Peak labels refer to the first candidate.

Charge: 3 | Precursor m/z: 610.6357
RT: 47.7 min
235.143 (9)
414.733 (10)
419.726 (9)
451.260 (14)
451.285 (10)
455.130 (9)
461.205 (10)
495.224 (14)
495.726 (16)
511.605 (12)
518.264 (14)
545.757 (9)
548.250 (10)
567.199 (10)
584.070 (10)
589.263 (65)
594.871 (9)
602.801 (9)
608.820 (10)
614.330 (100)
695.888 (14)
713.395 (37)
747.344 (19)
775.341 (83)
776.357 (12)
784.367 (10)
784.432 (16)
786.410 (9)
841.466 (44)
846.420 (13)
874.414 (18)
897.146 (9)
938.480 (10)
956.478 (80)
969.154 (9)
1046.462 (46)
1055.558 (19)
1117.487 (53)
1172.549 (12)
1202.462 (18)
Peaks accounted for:
| m/z | ion |
|---|---|
| 451.260 | y3 |
| 461.205 | b3 |
| 495.224 | b7 2+ |
| 495.726 | b7 2+ isotope |
| 589.263 | b4 |
| 614.330 | y4 |
| 713.395 | y5 |
| 747.344 | a5 |
| 775.341 | b5 |
| 784.432 | y6 |
| 841.466 | y7 |
| 846.420 | a6 |
| 874.414 | b6 |
| 938.480 | y8-H2O |
| 956.478 | y8 |
| 1046.462 | b8 |
| 1055.558 | y9 |
| 1117.487 | b9 |
Peptide: HHWQWVDGAVYIYR
Chance of being right: 99%
Elemental formula: C88H116N24O20; Error: +3.0 ppm; Share of listed intensity explained: 74%; From protein: Regenerating islet-derived family, member 4 (REG4, Q3ZCG9); Species: Bos taurus

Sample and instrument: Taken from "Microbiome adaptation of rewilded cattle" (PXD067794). Species of origin: Bos taurus. Microbial cells washed off faeces with tert-butanol/Tween buffer, bead-beaten in SDS lysis buffer, cleaned by SDS-PAGE, in-gel trypsin digestion; nano-LC-MS/MS on a timsTOF Pro. Recorded for this sample: material: feces; setting: rewilded free-ranging herd, forest and coastal foraging; extract: microbial cell protein, in-gel tryptic digest. Digestion was done with trypsin. Which instrument? timsTOF Pro.